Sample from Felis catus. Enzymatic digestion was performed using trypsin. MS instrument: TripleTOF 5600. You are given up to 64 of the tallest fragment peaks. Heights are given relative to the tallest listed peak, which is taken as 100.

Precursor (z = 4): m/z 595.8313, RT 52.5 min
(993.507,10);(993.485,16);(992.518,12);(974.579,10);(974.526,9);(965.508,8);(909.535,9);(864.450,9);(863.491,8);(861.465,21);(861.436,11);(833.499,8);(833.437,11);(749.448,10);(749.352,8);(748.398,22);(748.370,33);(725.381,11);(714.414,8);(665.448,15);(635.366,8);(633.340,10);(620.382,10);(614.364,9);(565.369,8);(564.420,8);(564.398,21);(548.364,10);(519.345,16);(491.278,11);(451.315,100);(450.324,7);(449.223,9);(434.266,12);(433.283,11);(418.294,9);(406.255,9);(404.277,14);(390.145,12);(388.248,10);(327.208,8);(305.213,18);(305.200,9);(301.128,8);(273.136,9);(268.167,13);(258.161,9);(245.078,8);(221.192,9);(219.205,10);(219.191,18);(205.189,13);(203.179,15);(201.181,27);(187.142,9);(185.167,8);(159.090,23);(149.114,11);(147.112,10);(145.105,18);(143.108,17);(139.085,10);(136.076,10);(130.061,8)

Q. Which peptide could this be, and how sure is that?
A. (+304.21)-VNDDIIVNWVNETLK(+304.21) (99%)

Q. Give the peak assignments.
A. 159.090 -> immonium W, 305.213 -> whole tag, 404.277 -> b1, 451.315 -> y1, 564.398 -> y2, 633.340 -> b3, 665.448 -> y3, 748.370 -> b4, 861.465 -> b5, 974.526 -> b6

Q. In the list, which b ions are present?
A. b1, b3, b4, b5 and b6.

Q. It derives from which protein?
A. Lymphocyte cytosolic protein 1 (LCP1, A0ABI7ZKA3), residues 640 to 654.

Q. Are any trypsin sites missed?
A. None present.